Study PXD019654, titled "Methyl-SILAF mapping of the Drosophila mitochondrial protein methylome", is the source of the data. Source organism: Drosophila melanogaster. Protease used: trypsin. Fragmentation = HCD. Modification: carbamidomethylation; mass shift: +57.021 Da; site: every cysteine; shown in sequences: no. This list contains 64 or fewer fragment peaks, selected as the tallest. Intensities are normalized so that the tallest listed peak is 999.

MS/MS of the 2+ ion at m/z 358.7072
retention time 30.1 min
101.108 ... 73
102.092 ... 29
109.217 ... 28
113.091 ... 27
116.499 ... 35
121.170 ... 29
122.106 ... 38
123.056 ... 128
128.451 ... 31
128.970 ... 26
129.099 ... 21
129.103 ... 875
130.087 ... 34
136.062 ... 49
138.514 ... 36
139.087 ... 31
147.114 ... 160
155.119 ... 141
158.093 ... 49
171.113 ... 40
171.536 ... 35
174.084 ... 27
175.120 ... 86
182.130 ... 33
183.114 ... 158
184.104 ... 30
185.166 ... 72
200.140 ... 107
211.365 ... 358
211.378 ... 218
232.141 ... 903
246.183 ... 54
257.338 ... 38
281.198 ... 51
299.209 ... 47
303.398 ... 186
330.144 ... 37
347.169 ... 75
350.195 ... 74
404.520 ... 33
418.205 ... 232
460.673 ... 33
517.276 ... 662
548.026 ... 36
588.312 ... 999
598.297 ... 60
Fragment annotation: 175.120 (y1 +R) | 232.141 (y2 +G) | 347.169 (y3 +D) | 418.205 (y4 +A) | 517.276 (y5 +V) | 588.312 (y6 +A) | 200.140 (b2 +KA) | 299.209 (b3 +V) | 158.093 (y1-NH3) | 330.144 (y3-NH3) | 182.130 (b2-H2O) | 183.114 (b2-NH3) | 281.198 (b3-H2O) | 101.108 (a1) | 350.195 (p-NH3^2+) | 171.113 (AV internal)
First choice: KAVADGR
Certainty: 99%
Formula: C29H53N11O10; Precursor error: +3.0 ppm; Protein match: GM14349p (anon-WO0153538.36, Q9VAC1); Position in protein: 127-133; Species: Drosophila melanogaster; Order taken from the database: none